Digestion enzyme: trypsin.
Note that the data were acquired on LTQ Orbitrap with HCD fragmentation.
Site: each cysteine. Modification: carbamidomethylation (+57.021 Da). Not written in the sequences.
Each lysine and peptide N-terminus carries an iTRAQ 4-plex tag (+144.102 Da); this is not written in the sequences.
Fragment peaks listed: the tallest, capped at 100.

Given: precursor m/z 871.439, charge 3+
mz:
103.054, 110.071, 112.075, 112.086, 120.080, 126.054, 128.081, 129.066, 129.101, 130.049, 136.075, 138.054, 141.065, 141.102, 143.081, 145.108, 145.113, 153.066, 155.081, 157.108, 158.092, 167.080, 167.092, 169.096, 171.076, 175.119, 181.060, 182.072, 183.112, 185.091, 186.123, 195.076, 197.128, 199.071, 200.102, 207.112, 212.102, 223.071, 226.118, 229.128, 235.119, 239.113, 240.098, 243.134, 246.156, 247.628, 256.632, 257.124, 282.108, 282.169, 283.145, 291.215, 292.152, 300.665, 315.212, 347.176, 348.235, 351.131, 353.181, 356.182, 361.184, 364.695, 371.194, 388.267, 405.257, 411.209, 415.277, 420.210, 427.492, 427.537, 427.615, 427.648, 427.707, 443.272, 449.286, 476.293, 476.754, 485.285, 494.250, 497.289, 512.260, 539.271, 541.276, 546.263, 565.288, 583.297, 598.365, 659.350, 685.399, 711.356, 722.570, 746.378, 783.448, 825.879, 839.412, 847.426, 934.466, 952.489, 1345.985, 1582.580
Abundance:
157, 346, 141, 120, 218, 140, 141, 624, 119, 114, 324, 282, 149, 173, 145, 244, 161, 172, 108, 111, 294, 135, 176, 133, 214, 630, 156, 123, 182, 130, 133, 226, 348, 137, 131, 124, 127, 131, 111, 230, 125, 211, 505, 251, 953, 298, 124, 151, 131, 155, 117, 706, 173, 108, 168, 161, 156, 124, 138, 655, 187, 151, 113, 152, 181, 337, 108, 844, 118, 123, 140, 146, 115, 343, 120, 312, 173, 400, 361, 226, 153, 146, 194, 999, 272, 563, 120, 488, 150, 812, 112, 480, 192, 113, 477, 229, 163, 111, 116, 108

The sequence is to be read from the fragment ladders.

The precursor m/z of 871.439 at charge 3+ translates to a neutral mass of 2611.295 Da.

y ladder as read from the C-terminus, with water plus a proton (19.018) as the base:
y1 175.119: +156.101 = R
y2 246.156: +71.037 = A
y3 361.184: +115.028 = D
y5 546.263: +185.079 = maybe A + N, or G + Q; order not shown
y6 659.350: +113.087 = L/I
y7 746.378: +87.028 = S
y8 847.426: +101.048 = T
y9 934.466: +87.040 = S
From the end of the y ladder to the whole peptide (MH+): 1677.84 = an unread stretch

b series, read from the N-terminus, starting from a proton (1.007):
b1 282.169: +281.162 = H with the terminal +144.10
b2 411.209: +129.040 = E
b3 512.260: +101.051 = T
b4 583.297: +71.037 = A
b5 711.356: +128.059 = Q
b6 839.412: +128.056 = Q
b7 952.489: +113.077 = L/I

The complement of y 934.466 lies 726.35 from b 952.489: an unread stretch

Result: HETAQQL[726.35 Da]STSL[185.079 Da]DAR, incomplete where a mass is shown. L stands for leucine or isoleucine, which have the same mass.

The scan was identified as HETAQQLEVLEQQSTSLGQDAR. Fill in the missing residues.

726.35 = EVLEQQ (calculated 726.355)
185.079 = GQ (calculated 185.080)
Peptide mass: 2611.296 Da (calculated).

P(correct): 99%
Fragment ions: 110.07 is imm H, 112.09 is imm R-NH3, 145.11 is tag ion, 157.11 is y1-H2O, 158.09 is y1-NH3, 175.12 is y1, 200.10 is AQ internal, 229.13 is y2-NH3, 243.13 is LE internal, 246.16 is y2, 247.63 is b3-H2O²⁺, 256.63 is b3²⁺, 257.12 is QQ internal, 282.17 is b1, 283.15 is b4-H2O²⁺, 292.15 is b4²⁺, 347.18 is b5-H2O²⁺, 353.18 is QLE-H2O internal, 356.18 is b5²⁺, 361.18 is y3, 364.70 is y7-H2O²⁺, 371.19 is QLE internal, 411.21 is b2, 420.21 is b6²⁺, 476.75 is b7²⁺, 494.25 is b3-H2O, 512.26 is b3, 541.28 is b8²⁺, 546.26 is y5, 565.29 is b4-H2O, 583.30 is b4, 659.35 is y6, 711.36 is b5, 746.38 is y7, 839.41 is b6, 847.43 is y8, 934.47 is y9, 952.49 is b7